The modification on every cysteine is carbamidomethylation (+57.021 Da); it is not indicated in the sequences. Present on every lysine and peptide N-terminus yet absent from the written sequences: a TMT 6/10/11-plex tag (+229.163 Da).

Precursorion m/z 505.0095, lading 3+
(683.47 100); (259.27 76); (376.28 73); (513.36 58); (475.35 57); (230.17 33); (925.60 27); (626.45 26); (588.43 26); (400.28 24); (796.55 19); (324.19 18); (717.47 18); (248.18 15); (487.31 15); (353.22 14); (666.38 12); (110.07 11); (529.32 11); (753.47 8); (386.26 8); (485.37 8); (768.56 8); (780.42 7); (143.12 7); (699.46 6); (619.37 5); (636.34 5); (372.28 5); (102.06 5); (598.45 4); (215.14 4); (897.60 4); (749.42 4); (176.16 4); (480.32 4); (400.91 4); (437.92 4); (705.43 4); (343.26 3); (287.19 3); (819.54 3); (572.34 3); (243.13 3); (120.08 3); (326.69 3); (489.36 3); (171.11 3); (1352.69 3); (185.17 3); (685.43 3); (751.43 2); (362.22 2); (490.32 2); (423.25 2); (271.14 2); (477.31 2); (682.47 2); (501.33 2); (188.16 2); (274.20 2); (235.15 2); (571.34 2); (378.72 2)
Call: GLLIGIELVK (prob. 99%)
Modified residues: only the fixed ones
Calculated mass: 1512.0056 Da
Precursor error: +0.7 ppm
Share of listed intensity explained: 65%
Bonds covered: 9 of 9
From protein: Uncharacterized aminotransferase YhxA (yhxA, P33189)
Location: 373-382
Taxon: Bacillus subtilis
Labelled peaks: y(1) (376.28), y(2) (475.35), y(3) (588.43), y(4) (717.47), b(1) (287.19), b(2) (400.28), b(3) (513.36), b(4) (626.45), b(5) (683.47), b(6) (796.55), b(7) (925.60), y(4)-18 (699.46), a(2) (372.28), a(3) (485.37), a(4) (598.45), a(6) (768.56), a(7) (897.60), internal IG-28 (143.12), internal IG (171.11), internal IE-28 (215.14), internal IE (243.13), imm. E (102.06), tag ion (230.17)

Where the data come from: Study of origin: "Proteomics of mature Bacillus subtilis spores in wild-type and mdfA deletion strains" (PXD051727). Taxonomy: Bacillus subtilis PY79. Conditions of this sample: strain: PY79; material: mature spores; extract: high pH reversed-phase peptide fraction; fraction: 7. Enzyme: trypsin. Recorded on Orbitrap Fusion.